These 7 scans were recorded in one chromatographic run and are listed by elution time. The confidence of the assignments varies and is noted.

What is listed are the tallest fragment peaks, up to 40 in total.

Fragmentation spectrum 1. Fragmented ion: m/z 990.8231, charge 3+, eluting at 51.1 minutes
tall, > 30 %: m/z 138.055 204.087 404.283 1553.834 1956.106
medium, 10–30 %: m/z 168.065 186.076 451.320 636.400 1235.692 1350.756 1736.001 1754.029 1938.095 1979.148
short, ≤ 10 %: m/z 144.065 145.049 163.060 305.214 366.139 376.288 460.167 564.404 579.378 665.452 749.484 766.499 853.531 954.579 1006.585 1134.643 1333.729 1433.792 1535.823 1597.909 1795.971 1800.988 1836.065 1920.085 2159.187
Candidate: no peptide assigned

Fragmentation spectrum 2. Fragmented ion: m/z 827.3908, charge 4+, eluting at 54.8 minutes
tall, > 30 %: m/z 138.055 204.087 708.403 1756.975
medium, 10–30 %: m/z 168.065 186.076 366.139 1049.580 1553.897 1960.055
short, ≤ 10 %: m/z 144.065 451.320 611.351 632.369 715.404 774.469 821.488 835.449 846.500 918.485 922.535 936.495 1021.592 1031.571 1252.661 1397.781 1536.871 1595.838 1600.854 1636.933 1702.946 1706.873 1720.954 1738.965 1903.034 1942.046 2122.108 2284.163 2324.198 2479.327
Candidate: (tmtpro)-GGNVTLPC(cam)K(tmtpro) with an N-glycan of about 1753 Da, composition not settled
Estimated probability: 0.90
Runners-up: nothing close
Identified fragments:
ion	m/z
y1	451.320
y2	611.351
y3	708.403
y4	821.488
y5	922.535
b4	632.369
b6	846.500
b5-H2O	715.404
HexNAc fragment oxonium	138.055
HexNAc fragment oxonium	144.065
HexNAc-2H2O oxonium	168.065
HexNAc-H2O oxonium	186.076
HexNAc oxonium	204.087
HexHexNAc oxonium	366.139
Y0	1553.897
Y1	1756.975
Y1+Fuc	1903.034
Y2	1960.055
Y3	2122.108
Y4	2284.163

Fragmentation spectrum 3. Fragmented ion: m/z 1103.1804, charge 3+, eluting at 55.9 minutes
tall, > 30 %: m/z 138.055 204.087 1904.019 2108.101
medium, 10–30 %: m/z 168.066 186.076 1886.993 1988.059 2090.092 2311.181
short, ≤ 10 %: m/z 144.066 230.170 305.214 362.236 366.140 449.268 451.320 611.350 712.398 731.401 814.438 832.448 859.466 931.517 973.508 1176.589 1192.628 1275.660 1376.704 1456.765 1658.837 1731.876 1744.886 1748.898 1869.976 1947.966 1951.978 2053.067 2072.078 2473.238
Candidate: unassigned

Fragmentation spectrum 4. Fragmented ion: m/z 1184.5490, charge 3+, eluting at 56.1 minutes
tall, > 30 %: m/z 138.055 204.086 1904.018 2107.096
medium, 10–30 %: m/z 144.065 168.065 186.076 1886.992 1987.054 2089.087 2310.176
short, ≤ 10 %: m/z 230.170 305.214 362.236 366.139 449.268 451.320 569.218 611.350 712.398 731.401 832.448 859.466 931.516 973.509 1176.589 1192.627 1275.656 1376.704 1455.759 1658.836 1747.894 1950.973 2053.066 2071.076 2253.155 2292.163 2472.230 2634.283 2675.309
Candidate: (tmtpro)-GSPGQTVN(HexNAc5Hex3Fuc1)FTC(cam)K(tmtpro)
Estimated probability: 0.90
Runners-up: nothing close
Mods: a TMTpro tag on the N-terminus, an N-glycan of composition HexNAc5Hex3Fuc1 on N8, carbamidomethylation on C11 and a TMTpro tag on K12 | Calculated mass: 3550.6251 Da | Precursor error: +0.0 ppm | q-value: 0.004 | Taxon: Rattus norvegicus
Identified fragments:
ion	m/z
y1	451.320
y2	611.350
y3	712.398
y4	859.466
y5	973.509
y10	1455.759
b1	362.236
b2	449.268
b5	731.401
b6	832.448
b7	931.516
b9	1192.627
b10-H2O	1275.656
HexNAc fragment oxonium	138.055
HexNAc fragment oxonium	144.065
HexNAc-2H2O oxonium	168.065
HexNAc-H2O oxonium	186.076
HexNAc oxonium	204.086
HexHexNAc oxonium	366.139
Y0	1904.018
Y1	2107.096
Y1+Fuc	2253.155
Y2	2310.176
Y3	2472.230
Y4	2634.283
cleaved tag	305.214

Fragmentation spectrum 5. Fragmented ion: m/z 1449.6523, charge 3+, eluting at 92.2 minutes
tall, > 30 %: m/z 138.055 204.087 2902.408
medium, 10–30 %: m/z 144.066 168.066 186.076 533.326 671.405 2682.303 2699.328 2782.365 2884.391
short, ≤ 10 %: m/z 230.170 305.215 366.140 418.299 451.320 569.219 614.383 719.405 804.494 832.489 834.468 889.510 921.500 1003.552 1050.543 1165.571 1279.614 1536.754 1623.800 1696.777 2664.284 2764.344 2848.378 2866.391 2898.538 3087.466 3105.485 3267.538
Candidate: (tmtpro)-LDWLGNC(cam)SGLNDESYGYK(tmtpro) with an N-glycan of about 1648 Da, composition not settled
Estimated probability: 0.90
Runners-up: nothing close
Identified fragments:
ion	m/z
y1	451.320
y2	614.383
y3	671.405
y4	834.468
y5	921.500
y6	1050.543
y7	1165.571
y8	1279.614
y11	1536.754
y12	1696.777
b1	418.299
b2	533.326
b3	719.405
b4	832.489
b5	889.510
b6	1003.552
a4	804.494
HexNAc fragment oxonium	138.055
HexNAc fragment oxonium	144.066
HexNAc-2H2O oxonium	168.066
HexNAc-H2O oxonium	186.076
HexNAc oxonium	204.087
HexHexNAc oxonium	366.140
Y0	2699.328
Y1	2902.408
Y2	3105.485
Y3	3267.538
cleaved tag	305.215

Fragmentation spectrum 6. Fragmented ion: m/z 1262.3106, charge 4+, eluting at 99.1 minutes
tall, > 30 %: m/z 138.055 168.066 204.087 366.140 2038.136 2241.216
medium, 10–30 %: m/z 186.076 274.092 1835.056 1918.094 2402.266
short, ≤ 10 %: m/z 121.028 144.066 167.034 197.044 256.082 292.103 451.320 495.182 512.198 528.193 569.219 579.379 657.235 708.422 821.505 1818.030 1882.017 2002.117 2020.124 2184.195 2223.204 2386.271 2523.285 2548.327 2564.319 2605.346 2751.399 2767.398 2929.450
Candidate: (tmtpro)-FIN(HexNAc6Hex6Fuc1NeuAc3)STFLEQK(tmtpro) at M+1
Estimated probability: 0.90
Runners-up: nothing close
Mods: a TMTpro tag on the N-terminus, an N-glycan of composition HexNAc6Hex6Fuc1NeuAc3 on N3 and a TMTpro tag on K10 | Calculated mass: 5044.1859 Da | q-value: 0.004 | Taxon: Rattus norvegicus
Identified fragments:
ion	m/z
y1	451.320
y2	579.379
y3	708.422
y4	821.505
HexNAc fragment oxonium	138.055
HexNAc fragment oxonium	144.066
HexNAc-2H2O oxonium	168.066
HexNAc-H2O oxonium	186.076
HexNAc oxonium	204.087
NeuAc-H2O oxonium	274.092
NeuAc oxonium	292.103
HexHexNAc oxonium	366.140
HexHexNAcFuc oxonium	512.198
Hex2HexNAc oxonium	528.193
HexHexNAcNeuAc oxonium	657.235
Y0	1835.056
Y1	2038.136
Y1+Fuc	2184.195
Y2	2241.216

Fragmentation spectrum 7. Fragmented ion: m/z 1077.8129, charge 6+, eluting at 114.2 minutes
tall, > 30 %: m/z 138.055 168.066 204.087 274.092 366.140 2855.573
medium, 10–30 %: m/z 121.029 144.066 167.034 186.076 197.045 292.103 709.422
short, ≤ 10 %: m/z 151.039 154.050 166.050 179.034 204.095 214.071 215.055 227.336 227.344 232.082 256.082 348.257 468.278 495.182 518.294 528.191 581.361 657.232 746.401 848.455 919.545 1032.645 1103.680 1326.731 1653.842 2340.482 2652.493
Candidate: (tmtpro)-YLQPLLAVQFTNLTLDTEIR carrying about 3809 Da of N-glycan of unsettled composition
Estimated probability: 0.90
Runners-up: nothing close
Identified fragments:
ion	m/z
y4	518.294
y6	746.401
b1	468.278
b2	581.361
b3	709.422
b6	1032.645
b7	1103.680
HexNAc fragment oxonium	138.055
HexNAc fragment oxonium	144.066
HexNAc-2H2O oxonium	168.066
HexNAc-H2O oxonium	186.076
HexNAc oxonium	204.087
NeuAc-H2O oxonium	274.092
NeuAc oxonium	292.103
HexHexNAc oxonium	366.140
Hex2HexNAc oxonium	528.191
HexHexNAcNeuAc oxonium	657.232
Y0	2652.493
Y1	2855.573

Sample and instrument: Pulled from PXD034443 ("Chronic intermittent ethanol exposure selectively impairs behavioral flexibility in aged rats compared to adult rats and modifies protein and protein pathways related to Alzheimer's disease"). The sample is from Rattus norvegicus. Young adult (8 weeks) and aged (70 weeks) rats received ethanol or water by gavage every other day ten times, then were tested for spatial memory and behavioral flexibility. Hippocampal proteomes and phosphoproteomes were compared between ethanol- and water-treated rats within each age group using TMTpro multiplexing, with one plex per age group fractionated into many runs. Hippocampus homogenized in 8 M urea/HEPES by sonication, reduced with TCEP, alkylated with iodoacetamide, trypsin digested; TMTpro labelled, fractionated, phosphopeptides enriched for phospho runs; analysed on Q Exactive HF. The sample: material: hippocampus; time: young adult (8 weeks old at start); tmt mix: ethanol gavage and water gavage rats; fraction: 4. Enzyme: trypsin. Data were collected on Q Exactive HF.